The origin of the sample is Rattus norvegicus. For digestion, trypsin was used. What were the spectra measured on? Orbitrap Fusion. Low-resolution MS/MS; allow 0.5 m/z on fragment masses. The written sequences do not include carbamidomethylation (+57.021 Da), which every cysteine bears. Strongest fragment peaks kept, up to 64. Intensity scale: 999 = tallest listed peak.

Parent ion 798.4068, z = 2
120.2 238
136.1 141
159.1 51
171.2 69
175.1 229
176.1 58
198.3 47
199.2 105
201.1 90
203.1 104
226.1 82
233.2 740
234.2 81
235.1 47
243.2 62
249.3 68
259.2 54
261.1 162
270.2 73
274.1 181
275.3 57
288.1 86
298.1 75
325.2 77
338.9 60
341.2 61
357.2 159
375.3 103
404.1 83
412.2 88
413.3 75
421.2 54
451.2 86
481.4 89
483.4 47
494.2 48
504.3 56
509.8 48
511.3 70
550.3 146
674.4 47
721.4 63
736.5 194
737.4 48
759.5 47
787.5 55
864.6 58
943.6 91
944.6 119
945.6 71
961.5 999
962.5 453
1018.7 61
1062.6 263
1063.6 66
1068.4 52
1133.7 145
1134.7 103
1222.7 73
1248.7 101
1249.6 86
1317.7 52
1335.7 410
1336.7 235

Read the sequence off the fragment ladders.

Neutral precursor mass: 1594.799 Da, from m/z 798.4068 at charge 2+.

y series, reading in from the C-terminus, initial value water plus a proton (19.018):
y1 175.1: +156.1 = R
y2 288.1: +113.0 = L/I
y3 451.2: +163.1 = Y
y4 550.3: +99.1 = V
y 736.5: +186.2 = a gap consistent with W, or A + D, or E + G, or S + V
y 864.6: +128.1 = K/Q
y 961.5: +96.9 = P
y 1062.6: +101.1 = T
y 1133.7: +71.1 = A
y 1248.7: +115.0 = D
y 1335.7: +87.0 = S
Last y ion to whole peptide (MH+): 260.1 = a gap consistent with E + M, or F + L/I, or L/I + M(+15.99), or P + Y

Reading, N- to C-terminus: (260.1 Da)SDATP(K/Q)(186.2 Da)VYLR (unresolved stretches are given as masses). Mass does not tell L from I, so L stands for either.

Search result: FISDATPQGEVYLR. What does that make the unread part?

260.1 = FI (calculated 260.152)
186.2 = GE (calculated 186.064)
Its calculated mass is 1594.799 Da, and the precursor gives 1594.799.

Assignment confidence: very strong, 99%
Fragment ions:
- 961.5: y8
- 233.2: a2
- 962.5: y8 M+1
- 1335.7: y12
- 1062.6: y9
- 1336.7: y12 M+1
- 175.1: y1
- 736.5: y6
- 550.3: y4
- 1133.7: y10
- 136.1: imm(Y)
- 944.6: y8-NH3
- 1134.7: y10 M+1
- 1248.7: y11
- 943.6: y8-H2O
- 481.4: y8^2+
- 1249.6: y11 M+1
- 288.1: y2
- 451.2: y3
- 945.6: y8-NH3 M+1
- 1063.6: y9 M+1
- 243.2: b2-H2O
- 864.6: y7
- 1317.7: y12-H2O
- 737.4: y6 M+1